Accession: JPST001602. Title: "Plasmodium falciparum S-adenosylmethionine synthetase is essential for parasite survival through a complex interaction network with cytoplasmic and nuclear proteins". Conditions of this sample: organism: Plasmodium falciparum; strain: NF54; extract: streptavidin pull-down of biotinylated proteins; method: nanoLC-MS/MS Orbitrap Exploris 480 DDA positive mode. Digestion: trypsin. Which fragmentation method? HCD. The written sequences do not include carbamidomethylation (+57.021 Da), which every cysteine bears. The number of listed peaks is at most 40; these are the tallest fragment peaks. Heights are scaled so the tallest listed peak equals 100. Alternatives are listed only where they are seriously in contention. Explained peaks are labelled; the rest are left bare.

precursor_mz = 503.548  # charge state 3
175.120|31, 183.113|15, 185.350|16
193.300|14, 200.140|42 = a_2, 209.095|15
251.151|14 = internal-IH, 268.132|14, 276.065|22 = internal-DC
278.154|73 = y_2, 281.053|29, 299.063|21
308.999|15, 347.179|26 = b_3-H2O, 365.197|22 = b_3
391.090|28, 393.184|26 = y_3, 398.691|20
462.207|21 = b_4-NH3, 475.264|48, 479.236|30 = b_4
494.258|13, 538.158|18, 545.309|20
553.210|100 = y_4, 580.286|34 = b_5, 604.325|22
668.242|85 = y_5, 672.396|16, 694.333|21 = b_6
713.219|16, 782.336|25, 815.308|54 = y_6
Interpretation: NIHNTNFDCDMK - 0.99
PTMs: only the fixed ones
Molecular formula: C61H93N19O22S2
Calculated mass: 1507.6184 Da
Share of listed intensity explained: 59%
Precursor neutral mass: 1507.622 Da
Order not fixed by the main ion series: N1-H3, M11-K12